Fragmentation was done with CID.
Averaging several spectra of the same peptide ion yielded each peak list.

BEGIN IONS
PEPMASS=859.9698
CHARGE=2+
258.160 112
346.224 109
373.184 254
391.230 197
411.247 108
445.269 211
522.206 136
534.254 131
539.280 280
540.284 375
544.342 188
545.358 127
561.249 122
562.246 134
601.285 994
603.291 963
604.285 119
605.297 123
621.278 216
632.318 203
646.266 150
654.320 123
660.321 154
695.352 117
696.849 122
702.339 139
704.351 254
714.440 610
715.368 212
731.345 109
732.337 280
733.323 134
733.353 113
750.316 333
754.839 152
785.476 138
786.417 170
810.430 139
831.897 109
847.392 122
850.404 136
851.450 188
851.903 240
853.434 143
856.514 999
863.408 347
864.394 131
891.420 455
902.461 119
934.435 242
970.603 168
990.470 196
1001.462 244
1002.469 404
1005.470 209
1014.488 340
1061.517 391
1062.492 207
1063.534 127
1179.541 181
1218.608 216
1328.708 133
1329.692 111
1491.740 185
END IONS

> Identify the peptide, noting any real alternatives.
VKYDDELAAGLVNAIK
Assignment confidence: 0.99

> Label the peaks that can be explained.
ion	m/z
y_4	445.269
y_5	544.342
y_7	714.440
y_8	785.476
y_9	856.514
y_13	1328.708
y_14	1491.740
y_15^2+	810.430
b_3	391.230
b_5	621.278
b_6	750.316
b_7	863.408
b_8	934.435
b_9	1005.470
b_10	1062.492
prec-NH3^2+	851.450
int(KYDD)	522.206
y_13 isotope	1329.692

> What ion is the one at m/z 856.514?
The signal at m/z 856.514 is annotated y_9: the last 9 residues (AAGLVNAIK), charge 1+.

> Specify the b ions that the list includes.
b3, b5, b6, b7, b8, b9 and b10.

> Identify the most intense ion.
What appears at m/z 856.514 is y_9, namely the last 9 residues (AAGLVNAIK), charge 1+.

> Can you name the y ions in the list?
y4, y5, y7, y8, y9, y13, y14 and y15.